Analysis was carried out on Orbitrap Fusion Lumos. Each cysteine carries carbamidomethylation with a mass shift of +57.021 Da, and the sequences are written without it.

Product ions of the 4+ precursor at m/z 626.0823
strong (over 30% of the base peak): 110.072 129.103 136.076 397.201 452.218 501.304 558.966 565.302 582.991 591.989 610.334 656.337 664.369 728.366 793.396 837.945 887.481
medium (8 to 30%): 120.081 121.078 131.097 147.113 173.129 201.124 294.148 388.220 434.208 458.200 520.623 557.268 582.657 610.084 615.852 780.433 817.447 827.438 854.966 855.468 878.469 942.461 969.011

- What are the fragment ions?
  y1 (147.11) | y2 (294.15) | y4 (452.22) | y5 (565.30) | y6 (728.37) | y7 (827.44) | y8 (942.46) | y15++ (854.97) | b4 (458.20) | b5 (557.27) | b6 (656.34) | b7 (793.40) | b7++ (397.20) | b11++ (615.85) | b14++ (780.43) | b14+++ (520.62) | b15++ (837.95) | b15+++ (558.97) | b16++ (887.48) | b16+++ (591.99) | b17++ (969.01) | y1-H2O (129.10) | y4-CH4SO (388.22) | y4-H2O (434.21) | y5-CH4SO (501.30) | y6-CH4SO (664.37) | b16-H2O++ (878.47) | precursor-CH4SO++++ (610.08) | internal-SL-CO (173.13) | internal-SL (201.12) | H immonium (110.07) | Y immonium (136.08) | precursor-CH4SO++++ isotope (610.33) | y15++ isotope (855.47)

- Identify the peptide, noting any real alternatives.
  RGEDVVHPLKVSLEDVYLGTM[Oxidation]K (99%)